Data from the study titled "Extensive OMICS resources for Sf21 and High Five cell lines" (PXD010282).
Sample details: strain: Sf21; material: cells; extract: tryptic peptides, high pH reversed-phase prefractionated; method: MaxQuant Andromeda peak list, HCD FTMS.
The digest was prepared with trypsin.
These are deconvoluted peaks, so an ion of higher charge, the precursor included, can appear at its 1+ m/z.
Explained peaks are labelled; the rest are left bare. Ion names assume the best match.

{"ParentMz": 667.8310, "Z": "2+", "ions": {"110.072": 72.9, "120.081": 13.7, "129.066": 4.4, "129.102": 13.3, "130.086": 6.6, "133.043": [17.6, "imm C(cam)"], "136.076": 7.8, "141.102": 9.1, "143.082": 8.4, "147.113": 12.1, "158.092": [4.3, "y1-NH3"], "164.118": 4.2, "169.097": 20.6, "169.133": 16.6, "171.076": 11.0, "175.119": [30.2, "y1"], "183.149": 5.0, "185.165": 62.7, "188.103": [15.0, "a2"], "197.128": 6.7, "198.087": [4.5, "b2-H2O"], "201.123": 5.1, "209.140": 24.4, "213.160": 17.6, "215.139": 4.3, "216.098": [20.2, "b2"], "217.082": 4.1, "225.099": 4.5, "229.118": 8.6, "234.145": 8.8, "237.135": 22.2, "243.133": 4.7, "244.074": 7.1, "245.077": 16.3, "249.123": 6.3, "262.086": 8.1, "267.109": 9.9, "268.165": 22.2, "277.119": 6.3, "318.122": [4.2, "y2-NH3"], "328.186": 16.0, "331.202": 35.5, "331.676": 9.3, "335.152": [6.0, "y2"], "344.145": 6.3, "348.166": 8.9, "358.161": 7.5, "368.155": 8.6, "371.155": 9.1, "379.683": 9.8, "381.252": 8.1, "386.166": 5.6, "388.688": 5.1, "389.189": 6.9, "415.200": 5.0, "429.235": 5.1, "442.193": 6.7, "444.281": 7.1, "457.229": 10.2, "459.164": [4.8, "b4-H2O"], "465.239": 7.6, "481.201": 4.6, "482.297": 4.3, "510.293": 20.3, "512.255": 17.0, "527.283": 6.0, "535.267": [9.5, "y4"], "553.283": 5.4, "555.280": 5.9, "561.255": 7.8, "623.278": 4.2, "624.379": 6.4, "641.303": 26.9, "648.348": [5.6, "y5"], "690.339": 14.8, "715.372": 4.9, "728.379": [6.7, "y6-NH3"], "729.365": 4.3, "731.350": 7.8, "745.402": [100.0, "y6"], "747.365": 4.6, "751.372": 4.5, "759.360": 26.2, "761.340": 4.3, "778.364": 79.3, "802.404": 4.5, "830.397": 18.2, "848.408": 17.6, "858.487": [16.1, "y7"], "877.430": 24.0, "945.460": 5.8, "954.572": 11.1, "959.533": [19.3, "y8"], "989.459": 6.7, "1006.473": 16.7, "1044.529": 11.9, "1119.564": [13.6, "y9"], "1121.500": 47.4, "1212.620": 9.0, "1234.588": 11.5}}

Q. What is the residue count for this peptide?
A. Peptide length = 11 residues.

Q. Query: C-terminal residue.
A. The residue is arginine (R).

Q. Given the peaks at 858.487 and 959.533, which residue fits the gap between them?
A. The difference is 101.046, which corresponds to threonine (T), residue mass 101.048.

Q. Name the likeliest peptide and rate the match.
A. NTC[Carbamidomethyl]TLPLSIC[Carbamidomethyl]R
Certainty: 0.99

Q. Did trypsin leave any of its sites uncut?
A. None were missed.

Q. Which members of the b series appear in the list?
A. b2.